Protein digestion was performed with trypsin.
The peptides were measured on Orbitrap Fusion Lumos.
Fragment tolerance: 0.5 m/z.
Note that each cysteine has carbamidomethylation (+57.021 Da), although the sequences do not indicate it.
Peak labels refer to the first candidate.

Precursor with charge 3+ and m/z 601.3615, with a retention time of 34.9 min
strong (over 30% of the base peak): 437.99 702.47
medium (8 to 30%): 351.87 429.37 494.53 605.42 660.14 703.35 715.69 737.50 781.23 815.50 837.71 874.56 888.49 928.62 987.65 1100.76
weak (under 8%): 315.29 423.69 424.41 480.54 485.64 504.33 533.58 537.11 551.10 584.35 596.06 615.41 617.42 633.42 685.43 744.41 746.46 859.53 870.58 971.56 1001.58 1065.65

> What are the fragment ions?
351.87	y6++
437.99	b8++
494.53	b9++
533.58	y9++
551.10	b10++
605.42	y5
660.14	y12++
685.43	y6-NH3
702.47	y6
703.35	y6 iso1
715.69	y13-H2O++
737.50	b7
781.23	y14++
815.50	y7
837.71	y15++
874.56	b8
928.62	y8
987.65	b9
1065.65	y9
1100.76	b10

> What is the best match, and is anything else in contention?
1) KLLEPGVHLIPPFVSR | very strong, 99%

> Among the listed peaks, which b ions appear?
b7, b8, b9 and b10.

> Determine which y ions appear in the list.
y5, y6, y7, y8, y9, y12, y14 and y15.

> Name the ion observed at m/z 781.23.
The peak at m/z 781.23 is the ion y14++, which here means the last 14 residues (LEPGVHLIPPFVSR), charge 2+.

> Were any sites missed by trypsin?
1 missed: after K1.